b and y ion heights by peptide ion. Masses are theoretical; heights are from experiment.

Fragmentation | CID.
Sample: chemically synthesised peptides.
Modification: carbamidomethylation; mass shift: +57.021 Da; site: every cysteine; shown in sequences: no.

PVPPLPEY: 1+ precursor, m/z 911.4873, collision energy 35
408.177   10 = y3
504.318   60 = b5
715.366   999 = y6
730.413   20 = b7

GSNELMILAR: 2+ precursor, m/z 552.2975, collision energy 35
175.119   90 = y1
246.156   480 = y2
259.104   20 = b3
359.240   689 = y3
388.146   210 = b4
423.249   10 = y7^2+
472.324   669 = y4
480.271   320 = y8^2+
501.230   480 = b5
523.787   779 = y9^2+
603.365   999 = y5
632.271   370 = b6
716.449   609 = y6
745.355   420 = b7
845.491   110 = y7
858.439   529 = b8
929.476   210 = b9
959.534   40 = y8

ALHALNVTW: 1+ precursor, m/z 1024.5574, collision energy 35
322.187   40 = b3
393.224   80 = b4
506.309   160 = b5
620.352   210 = b6
632.340   10 = y5
703.377   30 = y6
719.420   999 = b7
820.468   460 = b8
840.436   140 = y7

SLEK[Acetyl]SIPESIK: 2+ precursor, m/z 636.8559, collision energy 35
201.123   30 = b2
260.197   20 = y2
330.166   30 = b3
347.229   50 = y3
463.745   60 = b8^2+
472.277   30 = y8^2+
476.271   10 = y4
500.271   210 = b4
536.798   380 = y9^2+
573.324   999 = y5
587.304   90 = b5
593.340   10 = y10^2+
686.408   150 = y6
700.388   150 = b6
773.440   430 = y7
926.483   20 = b8
943.546   160 = y8
1013.515   10 = b9
1072.589   80 = y9
1126.599   50 = b10

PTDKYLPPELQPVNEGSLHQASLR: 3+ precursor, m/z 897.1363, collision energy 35
442.230   40 = b4
446.272   10 = y4
574.331   30 = y5
605.293   40 = b5
606.310   30 = y11^2+
641.838   20 = b11^2+
690.364   20 = b12^2+
704.371   150 = y13^2+
711.390   40 = y6
718.377   260 = b6
739.898   10 = b13^2+
768.400   20 = y14^2+
796.920   10 = b14^2+
815.430   30 = b7
824.474   30 = y7
861.441   40 = b15^2+
911.506   10 = y8
937.990   50 = y17^2+
968.527   40 = y9
986.516   999 = y18^2+
990.010   10 = b18^2+
1041.525   20 = b9
1043.058   150 = y19^2+
1058.539   20 = b19^2+
1097.570   20 = y10
1122.568   20 = b20^2+
1124.590   90 = y20^2+
1154.609   20 = b10
1158.087   10 = b21^2+
1188.637   20 = y21^2+
1211.613   40 = y11
1258.145   20 = b23^2+
1282.668   50 = b11
1407.734   70 = y13

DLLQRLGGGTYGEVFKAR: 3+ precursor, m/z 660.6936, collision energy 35
229.118   120 = b2
246.156   70 = y2
261.163   30 = y4^2+
310.698   120 = y5^2+
342.202   30 = b3
374.251   150 = y3
375.219   60 = y6^2+
398.737   20 = b7^2+
403.730   160 = y7^2+
427.248   20 = b8^2+
455.759   10 = b9^2+
470.261   10 = b4
485.261   270 = y8^2+
506.283   30 = b10^2+
521.319   709 = y4
535.785   90 = y9^2+
564.296   90 = y10^2+
587.814   40 = b11^2+
592.807   90 = y11^2+
616.325   170 = b12^2+
620.388   460 = y5
621.317   290 = y12^2+
626.362   200 = b5
677.859   90 = y13^2+
680.846   30 = b13^2+
730.381   40 = b14^2+
739.446   160 = b6
749.430   220 = y6
755.910   280 = y14^2+
796.468   110 = b7
803.915   20 = b15^2+
806.452   789 = y7
819.939   719 = y15^2+
853.489   80 = b8
867.962   170 = b16^2+
876.481   999 = y16^2+
903.481   70 = b17^2+
910.510   100 = b9
969.515   210 = y8
1011.558   280 = b10
1070.563   20 = y9
1174.621   80 = b11
1184.606   10 = y11
1231.643   40 = b12
1241.627   20 = y12
1360.686   70 = b13
1459.754   20 = b14

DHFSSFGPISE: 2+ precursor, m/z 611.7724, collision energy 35
235.092   330 = y2
253.093   20 = b2
348.177   20 = y3
400.162   30 = b3
438.188   40 = b8^2+
445.229   160 = y4
487.194   60 = b4
494.730   200 = b9^2+
502.251   290 = y5
538.246   559 = b10^2+
574.226   130 = b5
649.319   120 = y6
721.294   190 = b6
736.351   60 = y7
778.315   200 = b7
823.383   20 = y8
875.368   20 = b8
970.452   40 = y9
988.452   999 = b9
1075.484   200 = b10

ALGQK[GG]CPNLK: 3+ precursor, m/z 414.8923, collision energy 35
185.128   80 = b2
306.677   10 = b5^2+
316.165   10 = y5^2+
370.208   10 = b4
386.692   40 = b6^2+
437.234   30 = y6^2+
471.293   110 = y4
501.263   50 = y7^2+
529.774   999 = y8^2+
586.316   40 = y9^2+
631.323   20 = y5

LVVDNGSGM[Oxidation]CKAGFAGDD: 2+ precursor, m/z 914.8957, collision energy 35
306.093   20 = y3
312.228   40 = b3
377.130   150 = y4
427.255   60 = b4
524.199   110 = y5
541.298   50 = b5
544.213   360 = y10^2+
572.724   10 = y11^2+
581.220   170 = y6
598.320   50 = b6
616.240   30 = y12^2+
624.789   20 = b12^2+
644.750   20 = y13^2+
652.257   160 = y7
653.300   60 = b13^2+
685.352   70 = b7
701.772   90 = y14^2+
726.834   80 = b14^2+
742.373   140 = b8
759.285   160 = y15^2+
762.353   250 = b15^2+
780.352   150 = y8
790.863   140 = b16^2+
808.819   719 = y16^2+
848.377   999 = b17^2+
858.354   50 = y17^2+
889.408   60 = b9
940.383   200 = y9
1049.439   60 = b10
1087.418   90 = y10
1144.440   250 = y11
1177.534   140 = b11
1231.472   210 = y12
1248.571   270 = b12
1288.493   300 = y13
1305.593   140 = b13
1402.536   150 = y14
1452.661   270 = b14
1517.563   130 = y15
1523.698   20 = b15
1616.632   50 = y16

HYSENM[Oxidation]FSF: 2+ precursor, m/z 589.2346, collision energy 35
166.086   20 = y1
253.118   280 = y2
301.130   20 = b2
389.645   40 = b6^2+
400.187   60 = y3
463.179   170 = b7^2+
506.695   999 = b8^2+
517.204   50 = b4
547.222   20 = y4
631.247   30 = b5
661.265   30 = y5
778.282   170 = b6
790.308   20 = y6
877.340   20 = y7
925.351   470 = b7
1012.383   340 = b8

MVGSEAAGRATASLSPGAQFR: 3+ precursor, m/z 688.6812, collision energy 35
231.116   20 = b2
288.138   10 = b3
322.187   20 = y2
338.182   160 = y6^2+
375.170   10 = b4
381.698   90 = y7^2+
430.208   20 = b9^2+
438.240   30 = y8^2+
450.246   30 = y3
465.727   10 = b10^2+
504.212   30 = b5
516.251   70 = b11^2+
517.275   30 = y10^2+
521.283   60 = y4
551.769   90 = b12^2+
567.799   40 = y11^2+
575.249   70 = b6
578.305   120 = y5
595.285   150 = b13^2+
603.317   40 = y12^2+
646.286   60 = b7
651.827   250 = b14^2+
675.357   999 = y6
681.368   40 = y13^2+
695.343   110 = b15^2+
709.879   60 = y14^2+
743.870   60 = b16^2+
745.397   60 = y15^2+
762.389   759 = y7
772.380   50 = b17^2+
780.916   90 = y16^2+
807.899   30 = b18^2+
845.437   50 = y17^2+
859.409   40 = b9
871.928   40 = b19^2+
875.473   80 = y8
888.953   20 = y18^2+
917.464   290 = y19^2+
930.446   40 = b10
945.462   60 = b20^2+
962.505   90 = y9
966.998   30 = y20^2+
1031.494   50 = b11
1033.542   40 = y10
1102.531   40 = b12
1189.563   20 = b13
1302.647   40 = b14
1389.679   50 = b15

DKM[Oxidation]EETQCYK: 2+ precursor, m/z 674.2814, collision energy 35
244.129   91 = b2
310.176   121 = y2
470.207   424 = y3
520.207   121 = b4
552.720   91 = y8^2+
598.265   121 = y4
616.768   999 = y9^2+
649.250   303 = b5
699.313   484 = y5
828.356   363 = y6
878.356   121 = b7
957.398   575 = y7
1038.387   121 = b8
1104.434   666 = y8
1201.450   61 = b9